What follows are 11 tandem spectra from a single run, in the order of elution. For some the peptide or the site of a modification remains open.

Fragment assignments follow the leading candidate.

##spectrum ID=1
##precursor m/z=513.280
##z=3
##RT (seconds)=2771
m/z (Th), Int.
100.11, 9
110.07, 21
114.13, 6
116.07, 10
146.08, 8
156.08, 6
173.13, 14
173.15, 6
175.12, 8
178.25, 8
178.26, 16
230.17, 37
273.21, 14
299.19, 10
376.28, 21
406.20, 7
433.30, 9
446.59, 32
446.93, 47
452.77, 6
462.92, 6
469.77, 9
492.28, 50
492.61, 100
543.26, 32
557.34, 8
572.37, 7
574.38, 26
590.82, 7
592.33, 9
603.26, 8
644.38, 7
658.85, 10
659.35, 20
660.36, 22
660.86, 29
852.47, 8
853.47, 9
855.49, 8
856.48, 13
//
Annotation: none
Rank 1: no reliable match

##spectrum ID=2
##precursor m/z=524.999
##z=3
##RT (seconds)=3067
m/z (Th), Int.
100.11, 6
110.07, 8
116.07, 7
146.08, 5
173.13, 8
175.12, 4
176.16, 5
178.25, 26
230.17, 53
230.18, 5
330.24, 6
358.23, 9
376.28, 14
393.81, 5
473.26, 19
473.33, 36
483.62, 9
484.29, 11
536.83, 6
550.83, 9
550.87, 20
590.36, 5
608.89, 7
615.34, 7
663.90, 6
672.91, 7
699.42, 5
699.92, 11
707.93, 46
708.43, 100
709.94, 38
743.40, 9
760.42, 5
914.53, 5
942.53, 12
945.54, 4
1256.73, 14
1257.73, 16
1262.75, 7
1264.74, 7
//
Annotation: tag ion at 230.17 | a1 at 330.24 | b1 at 358.23 | y1 at 376.28 | b2 at 473.26 | y2 at 473.33 | b6++ at 550.83 | y6++ at 550.87 | b4 at 615.34 | b5 at 743.40
Rank 1: (tmt)-QDAAQK(tmt)PK(tmt) [95%]

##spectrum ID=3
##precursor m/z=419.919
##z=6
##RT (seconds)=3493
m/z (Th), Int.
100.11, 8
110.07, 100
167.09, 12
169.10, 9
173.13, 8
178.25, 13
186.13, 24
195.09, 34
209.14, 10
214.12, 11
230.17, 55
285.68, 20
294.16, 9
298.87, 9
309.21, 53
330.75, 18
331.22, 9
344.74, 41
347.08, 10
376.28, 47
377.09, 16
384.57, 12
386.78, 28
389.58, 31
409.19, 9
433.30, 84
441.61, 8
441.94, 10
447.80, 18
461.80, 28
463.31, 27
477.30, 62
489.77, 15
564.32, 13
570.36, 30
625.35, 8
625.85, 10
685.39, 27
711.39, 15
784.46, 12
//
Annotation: none
Rank 1: no reliable match

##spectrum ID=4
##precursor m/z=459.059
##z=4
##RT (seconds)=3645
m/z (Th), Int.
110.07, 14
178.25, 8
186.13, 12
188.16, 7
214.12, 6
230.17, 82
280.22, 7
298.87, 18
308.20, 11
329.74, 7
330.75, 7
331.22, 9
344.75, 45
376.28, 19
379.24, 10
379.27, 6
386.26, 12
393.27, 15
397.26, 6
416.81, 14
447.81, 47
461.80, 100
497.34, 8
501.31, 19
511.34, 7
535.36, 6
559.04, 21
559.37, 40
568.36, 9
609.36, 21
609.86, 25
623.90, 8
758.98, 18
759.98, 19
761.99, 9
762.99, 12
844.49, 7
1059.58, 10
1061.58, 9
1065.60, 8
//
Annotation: tag ion at 230.17 | b2++ at 329.74 | y1 at 376.28 | b3++ at 379.27 | y3++ at 416.81 | b5++ at 501.31 | y7++ at 623.90
Rank 1: (tmt)-K(tmt)AVEDVK(tmt)K(tmt) [80%]; or none of these [20%]

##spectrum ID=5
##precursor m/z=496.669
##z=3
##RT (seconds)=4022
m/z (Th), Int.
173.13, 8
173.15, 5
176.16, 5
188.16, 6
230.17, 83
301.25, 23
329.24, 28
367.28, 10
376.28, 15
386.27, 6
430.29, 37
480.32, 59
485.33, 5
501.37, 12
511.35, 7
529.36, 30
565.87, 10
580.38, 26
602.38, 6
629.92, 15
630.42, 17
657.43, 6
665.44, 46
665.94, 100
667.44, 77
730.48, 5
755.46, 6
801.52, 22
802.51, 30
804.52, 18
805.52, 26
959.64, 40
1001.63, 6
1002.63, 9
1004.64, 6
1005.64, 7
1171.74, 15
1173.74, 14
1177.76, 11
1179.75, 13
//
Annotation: tag ion at 230.17 | a1 at 301.25 | b1 at 329.24 | y2++ at 367.28 | y1 at 376.28 | b2 at 430.29 | y4++ at 480.32 | a3 at 501.37 | b3-H2O at 511.35 | b3 at 529.36 | y6++ at 580.38 | b5 at 755.46 | y4 at 959.64
Rank 1: (tmt)-VTVPEK(tmt)K(tmt) [80%]; or none of these [20%]

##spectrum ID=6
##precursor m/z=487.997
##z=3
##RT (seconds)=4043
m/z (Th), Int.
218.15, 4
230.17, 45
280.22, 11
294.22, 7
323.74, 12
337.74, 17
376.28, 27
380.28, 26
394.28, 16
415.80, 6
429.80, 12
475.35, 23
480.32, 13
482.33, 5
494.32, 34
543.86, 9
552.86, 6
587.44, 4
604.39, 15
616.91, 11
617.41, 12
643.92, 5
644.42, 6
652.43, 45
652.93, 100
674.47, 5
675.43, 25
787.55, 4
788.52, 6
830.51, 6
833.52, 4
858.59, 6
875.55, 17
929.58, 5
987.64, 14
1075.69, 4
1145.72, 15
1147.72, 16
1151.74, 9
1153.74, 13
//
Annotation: tag ion at 230.17 | b1++ at 294.22 | b2++ at 337.74 | y1 at 376.28 | b3++ at 394.28 | b4++ at 429.80 | y2 at 475.35 | b5++ at 494.32 | b6++ at 543.86 | b1 at 587.44 | y3 at 604.39 | b2 at 674.47 | y4 at 675.43 | b3 at 787.55 | y5 at 788.52 | b4 at 858.59 | y6 at 875.55 | b5 at 987.64
Rank 1: (tmt)-K(tmt)SLAEVK(tmt) [90%]

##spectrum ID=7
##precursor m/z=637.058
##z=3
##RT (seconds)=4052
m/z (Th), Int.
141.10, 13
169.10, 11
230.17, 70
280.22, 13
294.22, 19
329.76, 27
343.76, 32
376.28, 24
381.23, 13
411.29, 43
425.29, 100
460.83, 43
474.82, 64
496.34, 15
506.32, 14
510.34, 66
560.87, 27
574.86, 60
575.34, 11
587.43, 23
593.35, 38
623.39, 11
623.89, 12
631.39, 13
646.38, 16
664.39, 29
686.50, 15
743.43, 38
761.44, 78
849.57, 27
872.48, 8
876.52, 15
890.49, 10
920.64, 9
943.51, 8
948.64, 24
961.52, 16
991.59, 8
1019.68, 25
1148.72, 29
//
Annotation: none
Rank 1: no peptide assigned

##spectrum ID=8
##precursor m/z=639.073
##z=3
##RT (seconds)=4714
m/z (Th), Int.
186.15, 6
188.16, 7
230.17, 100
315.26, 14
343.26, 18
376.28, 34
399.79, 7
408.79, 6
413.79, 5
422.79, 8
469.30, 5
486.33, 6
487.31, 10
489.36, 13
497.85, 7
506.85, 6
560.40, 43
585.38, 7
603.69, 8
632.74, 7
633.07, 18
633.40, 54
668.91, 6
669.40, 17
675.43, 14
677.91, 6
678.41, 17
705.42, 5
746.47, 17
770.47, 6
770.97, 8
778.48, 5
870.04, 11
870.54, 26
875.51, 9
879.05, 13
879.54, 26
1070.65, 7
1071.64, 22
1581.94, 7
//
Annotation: tag ion at 230.17 | y1 at 376.28 | b4-H2O++ at 413.79 | b4++ at 422.79 | b5++ at 487.31 | y2 at 489.36 | y3 at 560.40 | prec-H2O+++ at 633.07 | b9-H2O++ at 669.40 | b9++ at 678.41 | b11++ at 770.47 | b11++ isotope at 770.97 | y8 at 1071.64
Rank 1: (tmt)-VSK(tmt)AEEVGPALK(tmt) [70%]; or none of these [30%]

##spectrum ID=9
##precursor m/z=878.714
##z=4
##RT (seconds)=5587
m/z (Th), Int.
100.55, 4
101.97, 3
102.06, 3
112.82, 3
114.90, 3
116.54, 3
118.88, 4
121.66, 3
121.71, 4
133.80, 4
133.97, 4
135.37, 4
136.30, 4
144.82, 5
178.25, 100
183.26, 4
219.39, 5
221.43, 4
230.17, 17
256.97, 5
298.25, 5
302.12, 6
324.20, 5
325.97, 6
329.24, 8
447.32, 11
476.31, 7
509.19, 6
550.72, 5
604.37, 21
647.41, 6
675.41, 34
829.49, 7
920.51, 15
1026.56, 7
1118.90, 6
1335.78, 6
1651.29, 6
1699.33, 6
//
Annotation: tag ion at 230.17 | int(PGM(ox)) at 302.12 | b1 at 329.24 | y2 at 447.32 | b2 at 476.31 | b3 at 604.37 | a4 at 647.41 | b4 at 675.41 | b6 at 829.49 | y6 at 920.51 | b8-CH4SO at 1026.56
Rank 1: (tmt)-VFQAPGM(ox)NINYM(ox)AYNTSK(tmt)APFNDAK(tmt) [90%]

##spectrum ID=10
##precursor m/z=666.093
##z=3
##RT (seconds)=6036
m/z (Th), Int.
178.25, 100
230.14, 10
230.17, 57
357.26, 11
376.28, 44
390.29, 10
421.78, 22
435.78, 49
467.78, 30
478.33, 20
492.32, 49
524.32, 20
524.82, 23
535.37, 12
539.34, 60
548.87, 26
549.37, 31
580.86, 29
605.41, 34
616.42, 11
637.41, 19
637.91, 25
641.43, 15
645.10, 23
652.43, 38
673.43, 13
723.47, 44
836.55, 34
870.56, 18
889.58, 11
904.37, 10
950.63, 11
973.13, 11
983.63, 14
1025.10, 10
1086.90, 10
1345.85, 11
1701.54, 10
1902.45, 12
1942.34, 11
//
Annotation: tag ion at 230.17 | y1 at 376.28 | b4++ at 467.78 | b5++ at 524.32 | b5++ isotope at 524.82 | y2 at 539.34 | b6++ at 580.86 | b7++ at 637.41 | b7++ isotope at 637.91 | y3 at 652.43 | y4 at 723.47 | y5 at 836.55 | b4-CH4SO at 870.56 | b5-CH4SO at 983.63 | y10-CH4SO at 1345.85
Rank 1: (tmt)-K(tmt)AM(ox)EIILAIYK(tmt) [95%]

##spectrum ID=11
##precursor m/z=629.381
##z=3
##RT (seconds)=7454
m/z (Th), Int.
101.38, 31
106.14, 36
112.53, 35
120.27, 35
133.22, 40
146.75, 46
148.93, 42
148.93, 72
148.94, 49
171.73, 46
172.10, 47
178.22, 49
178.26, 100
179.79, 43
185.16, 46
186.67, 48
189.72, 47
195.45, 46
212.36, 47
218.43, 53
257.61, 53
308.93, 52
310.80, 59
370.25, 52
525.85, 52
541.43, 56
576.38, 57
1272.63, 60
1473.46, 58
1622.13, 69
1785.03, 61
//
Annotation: none
Rank 1: none found

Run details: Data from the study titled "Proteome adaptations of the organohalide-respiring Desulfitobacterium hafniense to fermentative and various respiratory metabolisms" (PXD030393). The specimen is from Desulfitobacterium hafniense DCB-2. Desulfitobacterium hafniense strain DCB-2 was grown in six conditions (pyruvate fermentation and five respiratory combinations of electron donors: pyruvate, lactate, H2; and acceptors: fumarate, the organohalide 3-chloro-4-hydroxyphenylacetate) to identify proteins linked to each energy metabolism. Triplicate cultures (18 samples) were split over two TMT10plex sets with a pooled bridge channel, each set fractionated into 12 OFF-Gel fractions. Sample conditions: strain: DCB-2; material: cells; extract: OFF-Gel peptide fraction; fraction: 11. Digestion protease: trypsin. Fragment spectra were generated by HCD and measured on Orbitrap Fusion Lumos.